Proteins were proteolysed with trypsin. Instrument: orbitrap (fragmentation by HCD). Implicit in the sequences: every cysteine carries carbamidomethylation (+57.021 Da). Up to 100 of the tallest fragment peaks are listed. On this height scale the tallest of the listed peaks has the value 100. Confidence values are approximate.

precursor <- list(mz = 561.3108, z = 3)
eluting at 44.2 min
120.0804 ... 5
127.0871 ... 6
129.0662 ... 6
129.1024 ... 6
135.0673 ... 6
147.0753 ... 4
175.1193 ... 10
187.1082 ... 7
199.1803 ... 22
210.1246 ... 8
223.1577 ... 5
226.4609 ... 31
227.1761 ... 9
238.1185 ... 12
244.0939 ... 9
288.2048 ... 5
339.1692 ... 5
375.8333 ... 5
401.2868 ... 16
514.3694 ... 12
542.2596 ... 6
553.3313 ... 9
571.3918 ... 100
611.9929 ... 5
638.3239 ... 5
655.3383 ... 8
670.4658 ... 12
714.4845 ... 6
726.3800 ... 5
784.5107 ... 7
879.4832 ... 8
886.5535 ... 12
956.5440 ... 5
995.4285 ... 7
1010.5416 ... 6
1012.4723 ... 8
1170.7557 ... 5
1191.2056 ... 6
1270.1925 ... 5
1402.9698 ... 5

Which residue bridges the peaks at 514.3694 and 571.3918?
A gap of 57.0224 fits glycine (G), residue mass 57.0215.

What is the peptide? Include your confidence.
LLDQGQAGDNVGLLLR, probability 99%

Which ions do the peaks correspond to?
internal AG at 129.0662; y1 at 175.1193; a2 at 199.1803; b2 at 227.1761; internal DQ at 244.0939; y2 at 288.2048; y3 at 401.2868; y4 at 514.3694; y5 at 571.3918; b6-17 at 638.3239; b6 at 655.3383; y6 at 670.4658; b7 at 726.3800; y7 at 784.5107; y9 at 956.5440; b10-17 at 995.4285; b10 at 1012.4723

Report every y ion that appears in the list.
y1, y2, y3, y4, y5, y6, y7 and y9.

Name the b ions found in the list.
b2, b6, b7 and b10.